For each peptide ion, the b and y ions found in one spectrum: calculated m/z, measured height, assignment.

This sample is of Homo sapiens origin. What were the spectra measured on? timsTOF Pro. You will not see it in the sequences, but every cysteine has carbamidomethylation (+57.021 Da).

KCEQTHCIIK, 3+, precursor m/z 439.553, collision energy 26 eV
mz 260.197 intens 0.32 (y2)
mz 289.133 intens 0.21 (b2)
mz 373.281 intens 0.16 (y3)
mz 386.213 intens 0.24 (y6++)
mz 392.674 intens 0.41 (b6++)
mz 418.175 intens 0.24 (b3)
mz 472.689 intens 1.00 (b7++)
mz 514.763 intens 0.23 (y8++)
mz 529.231 intens 0.23 (b8++)
mz 533.312 intens 0.19 (y4)
mz 546.234 intens 0.19 (b4)
mz 594.779 intens 0.26 (y9++)
mz 647.282 intens 0.11 (b5)
mz 670.370 intens 0.13 (y5)
mz 771.418 intens 0.10 (y6)
mz 784.341 intens 0.51 (b6)
mz 899.477 intens 0.34 (y7)
mz 944.371 intens 0.12 (b7)
mz 1028.519 intens 0.17 (y8)
mz 1057.455 intens 0.17 (b8)

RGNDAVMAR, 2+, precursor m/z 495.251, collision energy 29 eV
mz 377.197 intens 0.42 (y3)
mz 443.200 intens 1.00 (b4)
mz 476.265 intens 0.26 (y4)
mz 514.237 intens 0.72 (b5)
mz 547.302 intens 0.37 (y5)
mz 613.305 intens 0.10 (b6)
mz 662.329 intens 0.42 (y6)
mz 744.346 intens 0.24 (b7)
mz 776.372 intens 0.21 (y7)
mz 815.383 intens 0.06 (b8)
mz 833.393 intens 0.16 (y8)

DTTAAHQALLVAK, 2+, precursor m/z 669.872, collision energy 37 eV
mz 317.218 intens 0.75 (y3)
mz 430.302 intens 0.47 (y4)
mz 460.204 intens 0.59 (b5)
mz 543.386 intens 0.41 (y5)
mz 614.424 intens 0.73 (y6)
mz 725.321 intens 0.87 (b7)
mz 742.482 intens 0.36 (y7)
mz 796.358 intens 0.26 (b8)
mz 879.541 intens 0.42 (y8)
mz 909.442 intens 0.57 (b9)
mz 950.578 intens 0.40 (y9)
mz 1022.527 intens 1.00 (b10)
mz 1121.595 intens 0.32 (b11)
mz 1192.632 intens 0.47 (b12)

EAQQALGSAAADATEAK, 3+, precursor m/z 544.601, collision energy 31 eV
mz 329.146 intens 0.39 (b3)
mz 347.193 intens 0.45 (y3)
mz 448.240 intens 0.88 (y4)
mz 519.277 intens 0.34 (y5)
mz 528.241 intens 0.45 (b5)
mz 634.304 intens 0.88 (y6)
mz 641.325 intens 0.60 (b6)
mz 698.347 intens 0.28 (b7)
mz 705.341 intens 0.66 (y7)
mz 776.378 intens 1.00 (y8)
mz 785.379 intens 0.64 (b8)
mz 847.416 intens 0.49 (y9)
mz 934.448 intens 0.56 (y10)
mz 991.469 intens 0.64 (y11)

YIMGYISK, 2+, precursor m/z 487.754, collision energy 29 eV
mz 277.155 intens 0.51 (b2)
mz 347.229 intens 0.50 (y3)
mz 465.217 intens 0.76 (b4)
mz 510.292 intens 0.72 (y4)
mz 567.314 intens 0.35 (y5)
mz 628.280 intens 0.38 (b5)
mz 698.354 intens 1.00 (y6)
mz 811.438 intens 0.32 (y7)

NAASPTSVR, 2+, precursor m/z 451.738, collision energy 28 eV
mz 344.156 intens 0.82 (b4)
mz 361.219 intens 0.55 (y3)
mz 462.267 intens 0.52 (y4)
mz 559.320 intens 0.73 (y5)
mz 646.352 intens 1.00 (y6)
mz 717.389 intens 0.69 (y7)
mz 788.426 intens 0.52 (y8)

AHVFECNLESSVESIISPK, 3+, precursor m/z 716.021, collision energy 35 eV
mz 308.172 intens 1.00 (b3)
mz 331.198 intens 0.34 (y3)
mz 444.282 intens 0.23 (y4)
mz 455.240 intens 0.64 (b4)
mz 550.745 intens 0.74 (b9++)
mz 584.283 intens 0.53 (b5)
mz 644.398 intens 0.59 (y6)
mz 744.313 intens 0.38 (b6)
mz 773.440 intens 0.62 (y7)
mz 846.411 intens 0.68 (y15++)
mz 858.356 intens 0.28 (b7)
mz 959.541 intens 0.61 (y9)
mz 971.440 intens 0.43 (b8)
mz 1046.573 intens 0.19 (y10)
mz 1100.483 intens 0.53 (b9)
mz 1175.615 intens 0.46 (y11)

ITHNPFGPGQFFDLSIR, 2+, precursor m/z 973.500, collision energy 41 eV
mz 466.241 intens 0.55 (b4)
mz 488.319 intens 0.58 (y4)
mz 603.346 intens 0.39 (y5)
mz 750.414 intens 1.00 (y6)
mz 767.383 intens 0.52 (b7)
mz 897.483 intens 0.48 (y7)
mz 1179.616 intens 0.33 (y10)
mz 1236.637 intens 0.62 (y11)
mz 1343.653 intens 0.32 (b12)
mz 1383.706 intens 0.20 (y12)
mz 1480.758 intens 0.77 (y13)
mz 1594.801 intens 0.42 (y14)

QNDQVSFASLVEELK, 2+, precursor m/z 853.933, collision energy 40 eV
mz 358.136 intens 1.00 (b3)
mz 486.194 intens 0.61 (b4)
mz 518.282 intens 0.81 (y4)
mz 585.263 intens 0.96 (b5)
mz 817.467 intens 0.66 (y7)
mz 888.504 intens 0.16 (y8)
mz 890.400 intens 0.72 (b8)
mz 1035.572 intens 0.50 (y9)
mz 1122.604 intens 0.74 (y10)
mz 1221.672 intens 0.34 (y11)
mz 1447.670 intens 0.70 (b13)
mz 1560.754 intens 0.24 (b14)

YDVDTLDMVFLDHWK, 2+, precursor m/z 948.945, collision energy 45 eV
mz 333.192 intens 1.00 (y2)
mz 470.251 intens 0.72 (y3)
mz 493.193 intens 0.63 (b4)
mz 585.278 intens 0.78 (y4)
mz 594.241 intens 0.42 (b5)
mz 698.362 intens 0.86 (y5)
mz 707.325 intens 0.54 (b6)
mz 822.352 intens 0.65 (b7)
mz 845.430 intens 0.69 (y6)
mz 944.499 intens 0.54 (y7)
mz 1075.539 intens 0.38 (y8)
mz 1190.566 intens 0.76 (y9)
mz 1303.650 intens 0.93 (y10)
mz 1519.725 intens 0.12 (y12)

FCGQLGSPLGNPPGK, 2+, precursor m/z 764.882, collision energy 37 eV
mz 308.106 intens 0.24 (b2)
mz 365.128 intens 0.24 (b3)
mz 398.240 intens 1.00 (y4)
mz 493.186 intens 0.27 (b4)
mz 512.283 intens 0.46 (y5)
mz 606.270 intens 0.28 (b5)
mz 663.292 intens 0.50 (b6)
mz 750.324 intens 0.23 (b7)
mz 779.441 intens 0.42 (y8)
mz 866.473 intens 0.27 (y9)
mz 923.495 intens 0.52 (y10)
mz 960.461 intens 0.22 (b9)
mz 1017.482 intens 0.21 (b10)
mz 1036.579 intens 0.04 (y11)
mz 1131.525 intens 0.26 (b11)
mz 1221.659 intens 0.39 (y13)
mz 1228.578 intens 0.14 (b12)